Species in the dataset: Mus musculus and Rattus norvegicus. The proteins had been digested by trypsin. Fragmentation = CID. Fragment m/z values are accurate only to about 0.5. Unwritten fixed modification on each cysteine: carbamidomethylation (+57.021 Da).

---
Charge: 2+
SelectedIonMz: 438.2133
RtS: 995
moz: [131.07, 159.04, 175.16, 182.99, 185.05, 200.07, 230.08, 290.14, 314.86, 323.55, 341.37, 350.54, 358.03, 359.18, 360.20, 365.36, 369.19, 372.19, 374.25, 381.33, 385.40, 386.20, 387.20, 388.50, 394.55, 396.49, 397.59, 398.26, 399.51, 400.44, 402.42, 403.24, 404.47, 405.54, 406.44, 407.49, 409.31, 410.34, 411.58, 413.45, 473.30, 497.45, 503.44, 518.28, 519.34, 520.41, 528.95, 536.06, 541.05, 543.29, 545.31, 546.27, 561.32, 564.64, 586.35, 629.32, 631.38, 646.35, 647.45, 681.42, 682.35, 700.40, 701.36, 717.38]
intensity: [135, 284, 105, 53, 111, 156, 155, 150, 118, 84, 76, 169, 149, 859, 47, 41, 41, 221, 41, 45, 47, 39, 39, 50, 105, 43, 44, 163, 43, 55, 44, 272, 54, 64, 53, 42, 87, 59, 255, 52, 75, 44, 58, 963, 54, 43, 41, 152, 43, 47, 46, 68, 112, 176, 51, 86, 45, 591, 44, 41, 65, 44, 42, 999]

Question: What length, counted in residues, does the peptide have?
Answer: It contains 8 residues.

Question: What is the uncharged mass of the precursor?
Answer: 874.412 Da; that is (m/z − 1.00728) times 2.

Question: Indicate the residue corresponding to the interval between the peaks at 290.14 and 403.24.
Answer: gap=113.10; residue=leucine or isoleucine (L/I); residue mass=113.08

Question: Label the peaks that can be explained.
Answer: 175.16 [y1], 290.14 [y2], 403.24 [y3], 518.28 [y4], 646.35 [y5], 717.38 [y6], 359.18 [y6^2], 159.04 [b2], 230.08 [b3], 473.30 [b5], 586.35 [b6], 701.36 [b7], 629.32 [y5-NH3], 314.86 [y5-H2O^2], 700.40 [y6-NH3], 131.07 [a2], 519.34 [y4 13C], 647.45 [y5 13C]

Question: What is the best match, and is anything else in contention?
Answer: SAAQDLDR
Assignment confidence: 0.99
Could also be: n/a

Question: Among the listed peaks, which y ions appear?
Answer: y1, y2, y3, y4, y5 and y6.

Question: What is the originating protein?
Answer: Liprin-alpha-4 (Ppfia4, Q91Z80, Rattus norvegicus), residues 515 to 522; it is shared, with other genes numbering 1.

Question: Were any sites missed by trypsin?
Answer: Zero.